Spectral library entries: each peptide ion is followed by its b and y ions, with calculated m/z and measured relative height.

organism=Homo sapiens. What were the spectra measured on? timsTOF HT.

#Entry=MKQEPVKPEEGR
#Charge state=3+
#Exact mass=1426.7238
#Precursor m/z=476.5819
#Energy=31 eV
| Mass | Int. | Ion |
| :-: | :-: | :-: |
| 587.278 | 999 | y5 |
| 456.251 | 906 | y8 2+ |
| 358.190 | 867 | y6 2+ |
| 490.226 | 820 | y4 |
| 584.801 | 628 | y10 2+ |
| 517.244 | 509 | b4 |
| 361.183 | 443 | y3 |
| 715.373 | 377 | y6 |
| 648.849 | 357 | y11 2+ |
| 1168.596 | 337 | y10 |
| 388.201 | 251 | b3 |
| 814.442 | 245 | y7 |
| 911.495 | 152 | y8 |
//

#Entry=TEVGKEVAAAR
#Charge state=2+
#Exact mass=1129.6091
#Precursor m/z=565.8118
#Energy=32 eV
| Mass | Int. | Ion |
| :-: | :-: | :-: |
| 388.230 | 999 | y4 |
| 744.436 | 999 | y7 |
| 885.468 | 999 | b9 |
| 743.393 | 788 | b7 |
| 644.325 | 760 | b6 |
| 801.458 | 647 | y8 |
| 900.526 | 647 | y9 |
| 616.341 | 619 | y6 |
| 1029.569 | 577 | y10 |
| 317.193 | 436 | y3 |
| 487.299 | 436 | y5 |
//

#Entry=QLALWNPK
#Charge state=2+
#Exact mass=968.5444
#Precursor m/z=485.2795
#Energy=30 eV
| Mass | Int. | Ion |
| :-: | :-: | :-: |
| 728.409 | 999 | y6 |
| 726.393 | 633 | b6 |
| 657.372 | 612 | y5 |
| 841.493 | 457 | y7 |
| 358.208 | 324 | y3 |
| 544.288 | 253 | y4 |
//

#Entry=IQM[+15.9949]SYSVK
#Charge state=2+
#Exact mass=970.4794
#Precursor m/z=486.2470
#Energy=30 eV
| Mass | Int. | Ion |
| :-: | :-: | :-: |
| 246.181 | 999 | y2 |
| 858.403 | 870 | y7 |
| 583.309 | 471 | y5 |
| 730.344 | 460 | y6 |
| 639.281 | 449 | b5 |
| 333.213 | 275 | y3 |
| 496.277 | 213 | y4 |
//

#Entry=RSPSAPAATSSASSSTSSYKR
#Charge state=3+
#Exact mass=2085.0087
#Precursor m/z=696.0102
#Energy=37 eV
| Mass | Int. | Ion |
| :-: | :-: | :-: |
| 414.714 | 999 | y7 2+ |
| 640.341 | 844 | y5 |
| 463.738 | 497 | b10 2+ |
| 501.746 | 463 | y9 2+ |
| 926.469 | 425 | b10 |
| 915.453 | 391 | y8 |
| 741.389 | 367 | y6 |
| 667.352 | 357 | b7 |
| 839.437 | 343 | b9 |
| 428.225 | 299 | b4 |
| 1073.522 | 265 | y10 |
| 1084.538 | 261 | b12 |
| 499.262 | 232 | b5 |
| 1160.554 | 222 | y11 |
| 828.421 | 203 | y7 |
| 1002.485 | 169 | y9 |
| 738.389 | 140 | b8 |
//

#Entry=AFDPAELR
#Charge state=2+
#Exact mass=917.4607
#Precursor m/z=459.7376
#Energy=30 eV
| Mass | Int. | Ion |
| :-: | :-: | :-: |
| 585.336 | 999 | y5 |
| 219.113 | 733 | b2 |
| 700.362 | 475 | y6 |
| 417.246 | 422 | y3 |
| 288.203 | 306 | y2 |
| 847.431 | 186 | y7 |
| 334.140 | 155 | b3 |
| 488.283 | 151 | y4 |
//

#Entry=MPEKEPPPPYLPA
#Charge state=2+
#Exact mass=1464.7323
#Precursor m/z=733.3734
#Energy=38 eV
| Mass | Int. | Ion |
| :-: | :-: | :-: |
| 809.386 | 999 | b7 |
| 657.361 | 933 | y6 |
| 300.192 | 646 | y3 |
| 1279.639 | 580 | b11 |
| 1166.555 | 455 | b10 |
| 851.466 | 426 | y8 |
| 712.333 | 345 | b6 |
//